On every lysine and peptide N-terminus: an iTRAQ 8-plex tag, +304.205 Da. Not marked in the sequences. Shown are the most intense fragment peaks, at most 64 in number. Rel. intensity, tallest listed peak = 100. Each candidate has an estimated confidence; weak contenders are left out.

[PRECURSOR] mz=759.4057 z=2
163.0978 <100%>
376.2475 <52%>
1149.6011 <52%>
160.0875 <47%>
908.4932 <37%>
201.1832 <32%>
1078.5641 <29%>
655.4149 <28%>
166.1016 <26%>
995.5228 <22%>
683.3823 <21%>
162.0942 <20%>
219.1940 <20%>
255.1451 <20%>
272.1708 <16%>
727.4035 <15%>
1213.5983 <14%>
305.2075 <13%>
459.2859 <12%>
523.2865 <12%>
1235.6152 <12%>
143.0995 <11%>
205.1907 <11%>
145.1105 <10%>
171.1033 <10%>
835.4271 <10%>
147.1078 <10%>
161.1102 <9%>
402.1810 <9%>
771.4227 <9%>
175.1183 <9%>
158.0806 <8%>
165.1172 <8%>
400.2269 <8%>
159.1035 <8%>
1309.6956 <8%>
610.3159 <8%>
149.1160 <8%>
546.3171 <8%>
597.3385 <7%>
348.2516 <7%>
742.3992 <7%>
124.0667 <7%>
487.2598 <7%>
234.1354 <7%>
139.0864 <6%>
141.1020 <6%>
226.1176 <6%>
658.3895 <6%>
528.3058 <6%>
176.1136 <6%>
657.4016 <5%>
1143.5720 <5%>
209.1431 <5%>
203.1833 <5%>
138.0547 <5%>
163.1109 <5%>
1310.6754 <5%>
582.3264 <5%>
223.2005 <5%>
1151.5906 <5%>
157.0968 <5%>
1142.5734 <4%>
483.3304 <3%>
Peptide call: AM(+15.99)SPQPVSQPR (0.99)
Modifications: oxidation on M2; Formula: C57[13C]7H108N19[15N]O20S; Theoretical neutral mass: 1516.7975 Da; Explained intensity: 34%; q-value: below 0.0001; Source protein: Synapsin-1 (A0A3Q1FM25); Precursor neutral mass: 1516.797 Da
Annotated peaks:
  175.12 y_1
  255.15 y_2-NH3
  272.17 y_2
  348.25 a_1
  376.25 b_1
  400.23 y_3
  459.29 b_2-CH4SO
  487.26 y_4
  523.29 b_2
  546.32 b_3-CH4SO
  582.33 a_3
  610.32 b_3
  683.38 y_6
  727.40 p-CH4SO(2+)
  771.42 b_5-CH4SO
  835.43 b_5
  908.49 y_8
  995.52 y_9
  1078.56 y_10-CH4SO

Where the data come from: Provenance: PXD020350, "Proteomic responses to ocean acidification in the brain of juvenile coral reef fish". The origin of the sample is Acanthochromis polyacanthus. Sample conditions: material: whole brain; time: juvenile, 5 weeks old; extract: protein, tryptic peptides, SCX fractionated; mixed channels: control and elevated CO2 (short-term, long-term, inter-generational) for sensitive and tolerant parental phenotypes. Enzyme used for proteolysis: trypsin. Instrument = Q Exactive HF.